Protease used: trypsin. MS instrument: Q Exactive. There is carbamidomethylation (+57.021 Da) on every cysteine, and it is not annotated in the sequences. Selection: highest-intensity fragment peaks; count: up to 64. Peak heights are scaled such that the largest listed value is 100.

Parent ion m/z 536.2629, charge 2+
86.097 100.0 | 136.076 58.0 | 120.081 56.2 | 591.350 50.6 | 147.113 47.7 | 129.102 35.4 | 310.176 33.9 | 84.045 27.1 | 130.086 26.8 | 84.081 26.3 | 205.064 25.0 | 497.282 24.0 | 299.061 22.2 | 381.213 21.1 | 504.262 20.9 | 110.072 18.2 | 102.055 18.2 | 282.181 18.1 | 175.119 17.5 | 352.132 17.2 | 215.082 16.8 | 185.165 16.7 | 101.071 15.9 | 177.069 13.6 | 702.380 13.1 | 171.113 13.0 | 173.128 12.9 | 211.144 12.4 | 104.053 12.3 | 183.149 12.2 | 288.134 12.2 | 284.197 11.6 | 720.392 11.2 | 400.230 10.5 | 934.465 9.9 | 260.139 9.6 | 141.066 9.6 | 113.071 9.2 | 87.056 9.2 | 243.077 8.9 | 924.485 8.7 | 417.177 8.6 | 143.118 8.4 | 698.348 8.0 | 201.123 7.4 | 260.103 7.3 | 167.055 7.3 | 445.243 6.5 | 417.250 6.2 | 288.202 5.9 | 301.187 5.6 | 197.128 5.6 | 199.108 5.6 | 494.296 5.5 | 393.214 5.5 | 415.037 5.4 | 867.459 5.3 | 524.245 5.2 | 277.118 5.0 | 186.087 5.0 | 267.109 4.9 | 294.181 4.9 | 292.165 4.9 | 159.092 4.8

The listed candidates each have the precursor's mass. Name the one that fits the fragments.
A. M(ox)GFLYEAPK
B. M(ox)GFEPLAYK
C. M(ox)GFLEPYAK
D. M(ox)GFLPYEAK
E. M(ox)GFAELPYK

Choose B, M(ox)GFEPLAYK. The counts of b and y ions that match are 6 for A, 10 for B, 7 for C, 6 for D and 7 for E.

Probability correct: 0.99
Fragment ions:
84.045 immonium E-H2O
84.081 immonium K-NH3
86.097 immonium L/I
102.055 immonium E
104.053 immonium M
120.081 immonium F
129.102 y1-H2O
130.086 y1-NH3
136.076 immonium Y
141.066 b2-CH4SO
147.113 y1
177.069 a2
183.149 internal PL-CO
205.064 b2
211.144 internal PL
277.118 internal FE
282.181 internal PLA
288.134 b3-CH4SO
292.165 y2-H2O
310.176 y2
352.132 b3
381.213 y3
417.177 b4-CH4SO
445.243 internal PLAY
494.296 y4
504.262 parent-CH4SO^2+
591.350 y5
698.348 b7-CH4SO
702.380 y6-H2O
720.392 y6
867.459 y7
924.485 y8